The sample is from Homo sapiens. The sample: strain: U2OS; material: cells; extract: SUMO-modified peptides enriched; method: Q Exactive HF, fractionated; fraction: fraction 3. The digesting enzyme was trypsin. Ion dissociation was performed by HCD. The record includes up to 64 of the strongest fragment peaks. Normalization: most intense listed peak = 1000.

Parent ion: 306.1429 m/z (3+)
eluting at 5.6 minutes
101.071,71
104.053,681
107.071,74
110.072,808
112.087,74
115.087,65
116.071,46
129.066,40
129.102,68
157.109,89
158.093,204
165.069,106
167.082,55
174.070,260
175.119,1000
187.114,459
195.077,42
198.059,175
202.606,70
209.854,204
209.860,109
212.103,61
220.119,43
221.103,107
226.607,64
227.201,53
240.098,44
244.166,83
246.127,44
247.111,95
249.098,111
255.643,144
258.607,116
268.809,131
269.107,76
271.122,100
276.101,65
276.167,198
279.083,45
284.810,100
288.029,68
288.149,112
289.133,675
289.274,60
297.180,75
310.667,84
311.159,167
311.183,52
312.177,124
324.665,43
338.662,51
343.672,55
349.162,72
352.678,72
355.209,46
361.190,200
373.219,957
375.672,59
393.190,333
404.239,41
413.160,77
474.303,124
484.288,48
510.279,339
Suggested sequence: MM[+15.9949]QHPTR [moderate, 80%] or M[+15.9949]MQHPTR [very weak, 15%]
Assignments under the best match: 175.12 y1, 373.22 y3, 110.07 Imm-H, 104.05 Imm-M, 187.11 y3++, 510.28 y4, 393.19 y6++, 158.09 y1-NH3, 361.19 y6-CH4SO++, 276.17 y2, 311.16 y5-NH3++, 255.64 y4++, 284.81 precursor-CH4SO+++, 157.11 y1-H2O, 310.67 y5-H2O++, 413.16 internal M[+15.9949]QH, 112.09 Imm-R-NH3, 101.07 Imm-Q, 276.10 internal M[+15.9949]Q, 355.21 y3-H2O, 279.08 b2